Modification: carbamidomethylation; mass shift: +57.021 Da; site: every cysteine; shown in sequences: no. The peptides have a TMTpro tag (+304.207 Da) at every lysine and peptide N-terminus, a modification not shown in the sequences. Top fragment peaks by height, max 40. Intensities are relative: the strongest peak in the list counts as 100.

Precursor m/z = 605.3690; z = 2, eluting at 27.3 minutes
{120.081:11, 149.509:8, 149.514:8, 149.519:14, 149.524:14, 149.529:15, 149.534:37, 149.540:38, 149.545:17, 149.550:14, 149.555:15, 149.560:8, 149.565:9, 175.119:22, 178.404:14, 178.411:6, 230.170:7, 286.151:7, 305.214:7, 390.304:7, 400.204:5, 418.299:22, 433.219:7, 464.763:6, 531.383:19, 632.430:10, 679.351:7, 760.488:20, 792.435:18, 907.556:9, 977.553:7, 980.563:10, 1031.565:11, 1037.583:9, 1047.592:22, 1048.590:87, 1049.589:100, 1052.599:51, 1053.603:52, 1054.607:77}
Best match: IITQFQR (near certain, 99%)
Modified residues: only the fixed ones
Formula: C49[13C]7H93N13[15N]2O14
Precursor error: +2.7 ppm
Bond coverage: 6 of 6
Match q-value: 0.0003
Fragment annotation:
175.119  y1 +R
679.351  y5
792.435  y6 +I
418.299  b1 +I
531.383  b2 +I
632.430  b3 +T
760.488  b4 +Q
907.556  b5 +F
286.151  y2-NH3
433.219  y3-NH3
390.304  a1
120.081  imm F
305.214  tag ion

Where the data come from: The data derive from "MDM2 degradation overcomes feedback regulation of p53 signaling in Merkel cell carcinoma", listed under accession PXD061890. Biological source: Homo sapiens. The enzyme used for digestion was trypsin. Instrument: Orbitrap Fusion Lumos, HCD.